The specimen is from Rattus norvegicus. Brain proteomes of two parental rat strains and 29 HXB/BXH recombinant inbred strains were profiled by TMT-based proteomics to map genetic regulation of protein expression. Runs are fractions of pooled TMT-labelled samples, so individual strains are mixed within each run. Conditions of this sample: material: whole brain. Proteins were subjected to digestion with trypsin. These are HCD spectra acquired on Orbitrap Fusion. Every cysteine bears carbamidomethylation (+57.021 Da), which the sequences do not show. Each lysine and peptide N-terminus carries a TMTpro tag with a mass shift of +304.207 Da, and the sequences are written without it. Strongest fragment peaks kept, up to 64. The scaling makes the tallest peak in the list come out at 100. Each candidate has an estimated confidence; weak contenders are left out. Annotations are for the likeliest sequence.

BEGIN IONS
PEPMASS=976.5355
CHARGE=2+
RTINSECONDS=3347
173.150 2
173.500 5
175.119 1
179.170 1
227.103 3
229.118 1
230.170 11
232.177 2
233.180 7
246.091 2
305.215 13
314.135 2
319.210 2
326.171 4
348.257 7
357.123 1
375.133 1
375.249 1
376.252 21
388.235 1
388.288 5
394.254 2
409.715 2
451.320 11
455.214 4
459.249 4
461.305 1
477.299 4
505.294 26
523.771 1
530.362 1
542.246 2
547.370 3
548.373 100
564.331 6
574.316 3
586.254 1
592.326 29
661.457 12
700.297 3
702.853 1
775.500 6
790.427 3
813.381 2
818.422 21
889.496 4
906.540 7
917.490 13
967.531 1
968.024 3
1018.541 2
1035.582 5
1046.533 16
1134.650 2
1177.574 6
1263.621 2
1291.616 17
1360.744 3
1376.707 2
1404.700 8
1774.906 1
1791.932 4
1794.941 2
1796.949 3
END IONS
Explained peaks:
- y(1), 451.320
- y(2), 548.373
- y(3), 661.457
- y(4), 775.500
- y(5), 906.540
- y(6), 1035.582
- y(7), 1134.650
- y(9), 1360.744
- b(1), 376.252
- b(2), 505.294
- b(3), 592.326
- b(5), 818.422
- b(6), 917.490
- b(7), 1046.533
- b(8), 1177.574
- b(9), 1291.616
- b(10), 1404.700
- y(2)-H2O, 530.362
- b(3)-H2O, 574.316
- a(1), 348.257
- a(2), 477.299
- a(3), 564.331
- a(5), 790.427
- a(6), 889.496
- a(7), 1018.541
- a(9), 1263.621
- a(10), 1376.707
- precursor-H2O(2+), 967.531
- precursor-NH3(2+), 968.024
- int PE, 227.103
- int EV, 229.118
- int MN, 246.091
- int ESP, 314.135
- int PEV, 326.171
- int EMN-H2O, 357.123
- int EMN, 375.133
- int PEVE, 455.214
- int PEVEM, 586.254
- int PEVEMN, 700.297
- tag ion, 305.215
Sequences that fit:
#1 AESPEVEMNLPK (confident, 99%)
PTMs: only the fixed ones; Chemical formula: C73[13C]14H144N16[15N]4O27S; Intensity explained: 85%; From protein: AHNAK nucleoprotein (Ahnak, A0ABK0LFP9); Protein's organism: Rattus norvegicus; Observed mass: 1951.056 Da